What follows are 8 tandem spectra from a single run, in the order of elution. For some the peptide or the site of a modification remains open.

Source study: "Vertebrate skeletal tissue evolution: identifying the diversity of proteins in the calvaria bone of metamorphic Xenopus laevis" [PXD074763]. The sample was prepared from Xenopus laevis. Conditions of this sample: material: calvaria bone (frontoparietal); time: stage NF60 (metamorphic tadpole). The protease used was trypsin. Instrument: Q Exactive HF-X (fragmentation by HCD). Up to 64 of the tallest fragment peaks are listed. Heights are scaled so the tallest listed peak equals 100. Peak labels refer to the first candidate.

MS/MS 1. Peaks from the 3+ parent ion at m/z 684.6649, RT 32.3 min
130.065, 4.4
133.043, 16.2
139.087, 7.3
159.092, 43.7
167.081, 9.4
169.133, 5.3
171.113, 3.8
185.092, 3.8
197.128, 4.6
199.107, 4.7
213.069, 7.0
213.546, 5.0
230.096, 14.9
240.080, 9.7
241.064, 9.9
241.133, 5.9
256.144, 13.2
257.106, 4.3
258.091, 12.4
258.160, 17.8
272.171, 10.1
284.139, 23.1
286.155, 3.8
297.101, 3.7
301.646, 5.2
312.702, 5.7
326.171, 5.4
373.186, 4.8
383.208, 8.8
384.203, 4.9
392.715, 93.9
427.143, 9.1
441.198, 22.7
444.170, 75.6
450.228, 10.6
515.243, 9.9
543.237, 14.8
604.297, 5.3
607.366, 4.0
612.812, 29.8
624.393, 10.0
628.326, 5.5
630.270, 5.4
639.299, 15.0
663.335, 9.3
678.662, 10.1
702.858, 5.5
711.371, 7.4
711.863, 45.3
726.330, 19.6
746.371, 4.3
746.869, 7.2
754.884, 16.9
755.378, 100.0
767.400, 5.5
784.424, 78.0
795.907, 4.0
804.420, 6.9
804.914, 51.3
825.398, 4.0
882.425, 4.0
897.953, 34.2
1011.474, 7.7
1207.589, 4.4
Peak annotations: y2 +PR = 272.17 | y5 +PVR = 624.39 | y5^2 = 312.70 | y6 +C[Carbamidomethyl] = 784.42 | y6^2 = 392.72 | y7^2 +N[Deamidated] = 450.23 | y10^2 +PVE = 612.81 | y11^2 +T = 663.34 | y12^2 +P = 711.86 | y13^2 +S = 755.38 | y14^2 +V = 804.91 | y15^2 +W = 897.95 | b2 +C[Carbamidomethyl]P = 258.09 | b3 +W = 444.17 | b4 +V = 543.24 | b5 +S = 630.27 | y5-NH3 = 607.37 | y6-NH3 = 767.40 | y6-NH3^2 = 384.20 | y7-NH3 = 882.43 | y8-NH3 = 1011.47 | y10-NH3 = 1207.59 | y10-NH3^2 = 604.30 | y12-H2O^2 = 702.86 | y13-H2O^2 = 746.37 | y13-NH3^2 = 746.87 | y14-H2O^2 = 795.91 | b2-H2O = 240.08 | a1 = 133.04 | a2 = 230.10 | a4 = 515.24 | parent-H2O^3 = 678.66 | int(SP-H2O) = 167.08 | int(PV-CO) = 169.13 | int(PT-CO) = 171.11 | int(SP) = 185.09 | int(PV) = 197.13 | int(PT) = 199.11 | int(PW-CO) = 256.14 | int(WV-CO) = 258.16 | int(PW) = 284.14 | int(WV) = 286.16 | int(PVE) = 326.17 | int(WVS) = 373.19 | int(PWV) = 383.21 | int(PVEN[Deamidated]) = 441.20 | int(PTPVEN[Deamidated]) = 639.30 | immonium W = 159.09
Match: C[Carbamidomethyl]PWVSPTPVEN[Deamidated]C[Carbamidomethyl]PVRPR (high)
Modified residues: carbamidomethylation on C1, deamidation on N11 and carbamidomethylation on C12
Elemental formula: C89H138N26O26S2
Monoisotopic mass: 2050.9717 Da
Mass error: +0.6 ppm
Matched intensity: 88%
Observed mass: 2050.973 Da

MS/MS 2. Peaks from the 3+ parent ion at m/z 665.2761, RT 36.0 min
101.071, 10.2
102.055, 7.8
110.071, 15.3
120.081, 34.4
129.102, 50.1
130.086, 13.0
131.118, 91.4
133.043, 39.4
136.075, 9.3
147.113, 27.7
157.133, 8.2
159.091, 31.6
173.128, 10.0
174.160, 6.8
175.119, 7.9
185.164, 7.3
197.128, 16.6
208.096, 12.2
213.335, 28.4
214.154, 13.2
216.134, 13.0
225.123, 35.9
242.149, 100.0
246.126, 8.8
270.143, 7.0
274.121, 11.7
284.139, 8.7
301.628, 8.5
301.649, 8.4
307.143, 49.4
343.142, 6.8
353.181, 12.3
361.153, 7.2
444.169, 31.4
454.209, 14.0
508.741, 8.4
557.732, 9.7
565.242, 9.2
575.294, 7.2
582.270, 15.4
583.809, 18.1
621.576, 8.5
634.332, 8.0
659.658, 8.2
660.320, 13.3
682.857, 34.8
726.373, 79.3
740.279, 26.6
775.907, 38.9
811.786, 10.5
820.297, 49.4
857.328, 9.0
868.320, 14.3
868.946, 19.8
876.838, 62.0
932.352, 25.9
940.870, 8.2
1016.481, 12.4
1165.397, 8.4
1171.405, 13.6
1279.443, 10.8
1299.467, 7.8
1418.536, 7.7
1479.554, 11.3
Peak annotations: y1 +K = 147.11 | y2 +C[Carbamidomethyl] = 307.14 | y3 +F = 454.21 | y4 +Q = 582.27 | y6 +C[Carbamidomethyl]D = 857.33 | y9 +NGD[Cation:Na] = 1165.40 | y10 +N = 1279.44 | y12 +SL = 1479.55 | y12^2 = 740.28 | y13^2 +C[Carbamidomethyl] = 820.30 | y14^2 +L = 876.84 | y15^2 +Q = 940.87 | b2 +LQ = 242.15 | y1-H2O = 129.10 | y1-NH3 = 130.09 | y4-NH3 = 565.24 | y13-NH3^2 = 811.79 | y14-NH3^2 = 868.32 | y15-NH3^2 = 932.35 | b2-NH3 = 225.12 | a2 = 214.15 | int(LC[Carbamidomethyl]-CO) = 246.13 | int(LC[Carbamidomethyl]) = 274.12 | int(LC[Carbamidomethyl]S-H2O) = 343.14 | int(LC[Carbamidomethyl]S) = 361.15 | immonium Q = 101.07 | immonium F = 120.08 | immonium C(cam) = 133.04
Match: LQLC[Carbamidomethyl]SLNNGDC[Carbamidomethyl]DQFC[Carbamidomethyl]K and a sodium ion in place of a proton (+21.982 Da), position not fixed by the fragments (fairly high)
Observed mass: 1992.806 Da

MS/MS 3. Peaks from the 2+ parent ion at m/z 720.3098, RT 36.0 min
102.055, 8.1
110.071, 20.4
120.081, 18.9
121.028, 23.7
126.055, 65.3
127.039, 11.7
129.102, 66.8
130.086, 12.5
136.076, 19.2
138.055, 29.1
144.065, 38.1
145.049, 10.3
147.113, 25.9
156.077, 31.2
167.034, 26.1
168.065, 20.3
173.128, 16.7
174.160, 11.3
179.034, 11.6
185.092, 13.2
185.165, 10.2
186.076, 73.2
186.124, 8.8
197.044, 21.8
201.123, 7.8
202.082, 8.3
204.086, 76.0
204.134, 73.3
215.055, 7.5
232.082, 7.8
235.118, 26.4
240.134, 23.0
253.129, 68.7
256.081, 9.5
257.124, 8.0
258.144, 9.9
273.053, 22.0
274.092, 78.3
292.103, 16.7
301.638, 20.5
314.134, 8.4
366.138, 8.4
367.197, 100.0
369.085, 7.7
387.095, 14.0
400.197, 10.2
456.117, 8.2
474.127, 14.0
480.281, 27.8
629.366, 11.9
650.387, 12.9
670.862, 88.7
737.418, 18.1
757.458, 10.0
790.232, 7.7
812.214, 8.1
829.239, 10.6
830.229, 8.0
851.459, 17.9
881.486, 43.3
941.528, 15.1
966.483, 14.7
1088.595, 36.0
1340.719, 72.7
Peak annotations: y1 +K = 147.11 | y2 +G = 204.13 | y3 +Y = 367.20 | y4 +I = 480.28 | y6 +GL = 650.39 | y7 +S = 737.42 | y8 +N = 851.46 | y9 +D = 966.48 | b2 +C[Pyro-carbamidomethyl]E = 273.05 | b3 +N = 387.10 | b4 +S = 474.13 | b7 +DNS = 790.23 | y1-H2O = 129.10 | y1-NH3 = 130.09 | y2-H2O = 186.12 | b3-H2O = 369.09 | b4-H2O = 456.12 | b8-H2O = 829.24 | b8-NH3 = 830.23 | int(SGL-H2O) = 240.13 | int(SGL) = 258.14 | immonium E = 102.06 | immonium Y = 136.08
Match: C[Pyro-carbamidomethyl]ENSDNSGLIYGK (medium)
Observed mass: 1438.605 Da

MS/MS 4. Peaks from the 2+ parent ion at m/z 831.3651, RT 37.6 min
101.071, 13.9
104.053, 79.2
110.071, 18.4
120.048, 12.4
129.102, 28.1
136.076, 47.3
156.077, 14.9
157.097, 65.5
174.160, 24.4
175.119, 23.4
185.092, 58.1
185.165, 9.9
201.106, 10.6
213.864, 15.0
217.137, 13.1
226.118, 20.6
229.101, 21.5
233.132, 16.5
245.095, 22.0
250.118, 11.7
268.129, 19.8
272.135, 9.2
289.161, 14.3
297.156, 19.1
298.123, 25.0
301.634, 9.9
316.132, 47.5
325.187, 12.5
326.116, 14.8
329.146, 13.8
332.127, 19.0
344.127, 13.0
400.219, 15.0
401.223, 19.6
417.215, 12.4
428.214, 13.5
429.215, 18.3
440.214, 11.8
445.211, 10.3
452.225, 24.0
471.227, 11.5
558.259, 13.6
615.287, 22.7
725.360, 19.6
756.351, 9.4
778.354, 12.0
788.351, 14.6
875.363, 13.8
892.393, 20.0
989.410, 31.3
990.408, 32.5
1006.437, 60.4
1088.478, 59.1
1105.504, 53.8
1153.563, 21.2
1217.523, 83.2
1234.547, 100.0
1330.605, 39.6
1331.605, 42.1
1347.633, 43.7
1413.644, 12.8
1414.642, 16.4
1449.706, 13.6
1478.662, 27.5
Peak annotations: no assignments
Match: no confident match
Observed mass: 1660.716 Da

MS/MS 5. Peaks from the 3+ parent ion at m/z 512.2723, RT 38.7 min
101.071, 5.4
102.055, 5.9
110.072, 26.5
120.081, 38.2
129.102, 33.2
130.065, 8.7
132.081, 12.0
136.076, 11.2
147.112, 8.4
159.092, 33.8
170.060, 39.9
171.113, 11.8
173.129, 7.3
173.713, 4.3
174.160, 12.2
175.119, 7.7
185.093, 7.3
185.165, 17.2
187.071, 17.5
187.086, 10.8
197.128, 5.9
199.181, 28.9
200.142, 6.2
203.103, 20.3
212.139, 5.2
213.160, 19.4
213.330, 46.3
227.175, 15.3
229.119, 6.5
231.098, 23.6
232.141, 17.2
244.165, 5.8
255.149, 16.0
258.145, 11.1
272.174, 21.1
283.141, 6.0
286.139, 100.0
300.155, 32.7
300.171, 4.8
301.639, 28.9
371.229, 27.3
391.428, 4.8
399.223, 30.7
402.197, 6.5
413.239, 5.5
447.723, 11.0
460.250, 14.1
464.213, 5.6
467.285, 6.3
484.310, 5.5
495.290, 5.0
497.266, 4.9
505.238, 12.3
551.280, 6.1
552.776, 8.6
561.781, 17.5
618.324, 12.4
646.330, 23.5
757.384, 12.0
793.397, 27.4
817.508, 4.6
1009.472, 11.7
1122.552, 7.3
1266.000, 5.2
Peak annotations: y1 +K = 147.11 | y4 +TN[Ammonia-loss]G = 402.20 | y5^2 +L = 258.15 | y7 +NQ = 757.38 | y8^2 +H = 447.72 | y9 +D = 1009.47 | y9^2 = 505.24 | y10 +L = 1122.55 | y10^2 = 561.78 | y11^2 +I = 618.32 | b2 +WL = 300.17 | y1-H2O = 129.10 | y3-H2O = 283.14 | y5-H2O = 497.27 | y10-H2O^2 = 552.78 | a2 = 272.17 | immonium Q = 101.07 | immonium H = 110.07 | immonium W = 159.09
Match: WLILDHNQLTN[Ammonia-loss]GK (low); WLILDHN[Ammonia-loss]QLTNGK (very low); WLILDHNQ[Ammonia-loss]LTNGK (very low)
Observed mass: 1533.795 Da

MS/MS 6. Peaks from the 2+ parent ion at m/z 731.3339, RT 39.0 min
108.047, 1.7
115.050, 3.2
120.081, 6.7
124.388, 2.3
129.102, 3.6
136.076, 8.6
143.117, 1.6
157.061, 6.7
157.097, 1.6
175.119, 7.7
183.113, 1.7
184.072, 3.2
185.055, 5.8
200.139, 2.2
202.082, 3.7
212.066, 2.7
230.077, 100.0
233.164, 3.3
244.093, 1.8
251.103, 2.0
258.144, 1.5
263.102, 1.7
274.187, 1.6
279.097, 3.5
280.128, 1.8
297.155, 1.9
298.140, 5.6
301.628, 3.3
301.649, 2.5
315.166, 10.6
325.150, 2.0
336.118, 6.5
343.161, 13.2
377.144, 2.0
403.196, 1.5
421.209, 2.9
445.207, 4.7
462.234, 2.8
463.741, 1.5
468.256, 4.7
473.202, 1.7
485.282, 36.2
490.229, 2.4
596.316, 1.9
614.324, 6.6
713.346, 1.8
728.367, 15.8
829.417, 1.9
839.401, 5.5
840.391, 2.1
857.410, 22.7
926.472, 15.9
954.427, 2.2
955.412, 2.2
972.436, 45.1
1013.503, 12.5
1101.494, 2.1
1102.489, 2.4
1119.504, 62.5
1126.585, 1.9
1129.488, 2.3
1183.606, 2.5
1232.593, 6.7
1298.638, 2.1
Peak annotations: y1 +R = 175.12 | y2 +V = 274.19 | y4 +PN = 485.28 | y5 +E = 614.32 | y6 +N = 728.37 | y7 +E = 857.41 | y8 +D = 972.44 | y9 +F = 1119.50 | y10 +I = 1232.59 | b2 +NN[Deamidated] = 230.08 | b3 +I = 343.16 | b4 +F = 490.23 | y4-NH3 = 468.26 | y5-H2O = 596.32 | y7-H2O = 839.40 | y7-NH3 = 840.39 | y8-H2O = 954.43 | y8-NH3 = 955.41 | y9-H2O = 1101.49 | b2-H2O = 212.07 | b3-H2O = 325.15 | b4-NH3 = 473.20 | a2 = 202.08 | a3 = 315.17 | a4 = 462.23 | int(EN) = 244.09 | int(FD) = 263.10 | immonium F = 120.08 | y9-H2O M+1 = 1102.49
Match: NN[Deamidated]IFDENEPNVR (medium); N[Deamidated]NIFDENEPNVR (very low)
Observed mass: 1460.653 Da

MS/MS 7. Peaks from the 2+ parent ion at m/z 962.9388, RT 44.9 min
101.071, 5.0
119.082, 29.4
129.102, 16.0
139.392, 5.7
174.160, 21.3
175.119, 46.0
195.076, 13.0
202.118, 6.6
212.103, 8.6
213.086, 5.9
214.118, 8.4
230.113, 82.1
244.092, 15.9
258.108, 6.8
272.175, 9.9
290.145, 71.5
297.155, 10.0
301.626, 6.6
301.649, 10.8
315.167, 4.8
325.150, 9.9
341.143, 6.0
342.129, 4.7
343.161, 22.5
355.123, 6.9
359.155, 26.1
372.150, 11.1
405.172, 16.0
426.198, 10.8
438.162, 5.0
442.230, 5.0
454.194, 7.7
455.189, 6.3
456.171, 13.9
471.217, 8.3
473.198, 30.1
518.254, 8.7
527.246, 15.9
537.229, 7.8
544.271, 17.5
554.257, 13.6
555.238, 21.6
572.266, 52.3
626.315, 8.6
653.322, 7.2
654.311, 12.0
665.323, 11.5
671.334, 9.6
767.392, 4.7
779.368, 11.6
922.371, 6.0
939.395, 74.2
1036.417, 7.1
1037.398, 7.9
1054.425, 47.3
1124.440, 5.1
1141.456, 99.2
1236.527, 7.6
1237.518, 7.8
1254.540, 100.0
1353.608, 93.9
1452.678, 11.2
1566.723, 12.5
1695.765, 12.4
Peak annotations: y1 +R = 175.12 | y2 +D = 290.15 | y3 +D = 405.17 | y4 +L = 518.25 | y5 +F = 665.32 | y6 +N = 779.37 | y7 +C[Carbamidomethyl] = 939.40 | y8 +N[Deamidated] = 1054.43 | y9 +S = 1141.46 | y10 +L = 1254.54 | y11 +V = 1353.61 | y12 +V = 1452.68 | y13 +N = 1566.72 | y14 +E = 1695.77 | b2 +TQ = 230.11 | b3 +E = 359.16 | b4 +N = 473.20 | b5 +V = 572.27 | b6 +V = 671.33 | y7-NH3 = 922.37 | y8-H2O = 1036.42 | y8-NH3 = 1037.40 | y10-H2O = 1236.53 | y10-NH3 = 1237.52 | b2-H2O = 212.10 | b2-NH3 = 213.09 | b3-H2O = 341.14 | b3-NH3 = 342.13 | b4-H2O = 455.19 | b4-NH3 = 456.17 | b5-H2O = 554.26 | b5-NH3 = 555.24 | b6-H2O = 653.32 | b6-NH3 = 654.31 | b7-NH3 = 767.39 | a2 = 202.12 | a5 = 544.27 | int(NV) = 214.12 | int(EN) = 244.09 | int(QE) = 258.11 | int(ENV-H2O) = 325.15 | int(ENV) = 343.16 | int(QEN) = 372.15 | int(ENVV) = 442.23 | int(QENV) = 471.22 | immonium Q = 101.07
Match: TQENVVLSN[Deamidated]C[Carbamidomethyl]NFLDDR (high)
Modified residues: deamidation on N9 and carbamidomethylation on C10
Elemental formula: C79H125N23O31S
Monoisotopic mass: 1923.8633 Da
Mass error: -0.1 ppm
Matched intensity: 85%
Observed mass: 1923.863 Da

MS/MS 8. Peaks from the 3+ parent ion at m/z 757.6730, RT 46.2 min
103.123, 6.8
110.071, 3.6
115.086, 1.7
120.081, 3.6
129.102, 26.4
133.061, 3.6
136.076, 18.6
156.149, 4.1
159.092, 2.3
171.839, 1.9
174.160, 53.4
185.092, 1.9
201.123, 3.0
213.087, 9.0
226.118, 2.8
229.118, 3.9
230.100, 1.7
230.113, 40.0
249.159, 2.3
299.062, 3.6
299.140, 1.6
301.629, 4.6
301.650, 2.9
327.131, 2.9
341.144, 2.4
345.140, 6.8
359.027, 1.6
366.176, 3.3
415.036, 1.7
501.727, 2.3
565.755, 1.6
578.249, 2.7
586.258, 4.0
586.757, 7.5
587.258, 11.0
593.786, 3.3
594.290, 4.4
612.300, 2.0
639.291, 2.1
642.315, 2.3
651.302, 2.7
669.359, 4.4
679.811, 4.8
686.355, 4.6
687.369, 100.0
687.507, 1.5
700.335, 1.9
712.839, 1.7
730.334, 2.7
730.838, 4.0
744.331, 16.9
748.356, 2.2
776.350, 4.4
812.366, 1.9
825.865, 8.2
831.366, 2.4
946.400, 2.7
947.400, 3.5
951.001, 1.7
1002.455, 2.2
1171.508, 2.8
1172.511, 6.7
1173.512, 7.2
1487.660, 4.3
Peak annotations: y1 +N = 133.06 | y2 +P = 230.11 | y3 +D = 345.14 | b2 +DL = 229.12 | b3 +H = 366.18 | b5 +LC[Carbamidomethyl] = 639.29 | b6 +H = 776.35 | b8^2 +PE = 501.73 | b10^2 +LA = 593.79 | b11^2 +D = 651.30 | b12^2 +G = 679.81 | b13 +E = 1487.66 | b13^2 = 744.33 | b14^2 +Y = 825.87 | y2-NH3 = 213.09 | y3-H2O = 327.13 | a2 = 201.12 | a6 = 748.36 | immonium H = 110.07 | immonium Y = 136.08 | b10^2 M+1 = 594.29
Match: DLHLC[Carbamidomethyl]HPELADGEYYIDPN (high)
Modified residues: carbamidomethylation on C5
Elemental formula: C100H143N25O34S
Monoisotopic mass: 2269.9950 Da
Mass error: +1.0 ppm
Matched intensity: 33%
Observed mass: 2269.997 Da